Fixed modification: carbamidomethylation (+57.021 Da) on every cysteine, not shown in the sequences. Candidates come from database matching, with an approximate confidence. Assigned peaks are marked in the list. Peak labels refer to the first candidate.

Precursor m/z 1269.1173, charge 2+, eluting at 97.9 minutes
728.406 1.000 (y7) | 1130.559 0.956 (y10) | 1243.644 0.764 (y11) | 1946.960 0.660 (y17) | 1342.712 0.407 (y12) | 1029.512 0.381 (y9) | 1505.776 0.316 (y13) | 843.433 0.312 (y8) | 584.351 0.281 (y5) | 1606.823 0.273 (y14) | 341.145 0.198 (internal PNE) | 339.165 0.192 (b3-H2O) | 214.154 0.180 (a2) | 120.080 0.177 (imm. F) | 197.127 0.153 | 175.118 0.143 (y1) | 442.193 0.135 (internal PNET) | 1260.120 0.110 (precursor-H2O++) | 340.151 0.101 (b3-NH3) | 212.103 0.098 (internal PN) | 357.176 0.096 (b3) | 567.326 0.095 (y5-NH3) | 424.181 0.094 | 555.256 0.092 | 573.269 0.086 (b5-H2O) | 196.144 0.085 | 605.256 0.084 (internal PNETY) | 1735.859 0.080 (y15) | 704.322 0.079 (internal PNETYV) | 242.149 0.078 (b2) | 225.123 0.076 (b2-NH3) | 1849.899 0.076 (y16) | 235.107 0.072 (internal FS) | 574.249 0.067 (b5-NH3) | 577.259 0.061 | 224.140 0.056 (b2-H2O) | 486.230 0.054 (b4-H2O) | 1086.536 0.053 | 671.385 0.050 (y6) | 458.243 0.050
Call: QIDFSPNETYVITWDGSPAQLR
Est. probability: 99%
Modifications: none
Observed mass: 2536.220 Da
Residues whose order the peaks leave open: Q1-I2, F4-S5, P18-L21

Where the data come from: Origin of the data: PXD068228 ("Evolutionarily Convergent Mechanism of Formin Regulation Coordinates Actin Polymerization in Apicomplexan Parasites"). Sample from Toxoplasma gondii ME49. The sample: strain: ME49; extract: in-gel tryptic digest. Peptides were produced with trypsin as the protease. Instrument for these spectra: Orbitrap Eclipse.